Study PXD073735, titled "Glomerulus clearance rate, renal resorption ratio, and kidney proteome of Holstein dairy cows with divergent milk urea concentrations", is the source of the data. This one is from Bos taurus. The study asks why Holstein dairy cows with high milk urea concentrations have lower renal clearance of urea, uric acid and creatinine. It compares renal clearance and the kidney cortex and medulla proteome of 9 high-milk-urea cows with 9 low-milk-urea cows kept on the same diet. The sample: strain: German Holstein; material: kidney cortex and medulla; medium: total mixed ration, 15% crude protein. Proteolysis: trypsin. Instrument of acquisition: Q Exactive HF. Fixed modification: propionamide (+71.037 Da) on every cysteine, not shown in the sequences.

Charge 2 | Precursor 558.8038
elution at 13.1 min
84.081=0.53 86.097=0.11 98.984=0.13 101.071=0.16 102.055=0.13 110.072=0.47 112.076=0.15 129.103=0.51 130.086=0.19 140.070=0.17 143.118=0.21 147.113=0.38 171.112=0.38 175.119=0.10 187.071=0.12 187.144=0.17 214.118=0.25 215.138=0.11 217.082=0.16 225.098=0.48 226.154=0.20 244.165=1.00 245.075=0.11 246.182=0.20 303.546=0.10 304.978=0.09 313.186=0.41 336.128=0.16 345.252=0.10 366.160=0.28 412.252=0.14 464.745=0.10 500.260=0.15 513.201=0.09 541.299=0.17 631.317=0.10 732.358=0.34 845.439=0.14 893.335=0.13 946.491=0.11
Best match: VATLTNQNQK - 0.99
Mods: none
Chemical formula: C46H81N15O17
Precursor mass error: -0.4 ppm
Intensity explained: 49%
Cleavages seen: 5 of 9
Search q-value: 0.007
Protein match: Transmembrane protein 214 (TMEM214, A4FV45)
Protein's organism: Bos taurus
Order taken from the database: V1-A2, N6-Q9
Assignments: {"a3": 244.165, "imm K-NH3": 84.081, "y1-H2O": 129.103, "b2": 171.112, "y1": 147.113, "y6": 732.358, "a2": 143.118, "y1-NH3": 130.086, "imm Q": 101.071, "y9-H2O^2": 500.260, "y7": 845.439, "y8": 946.491, "imm L/I": 86.097, "y5": 631.317, "y8-H2O^2": 464.745}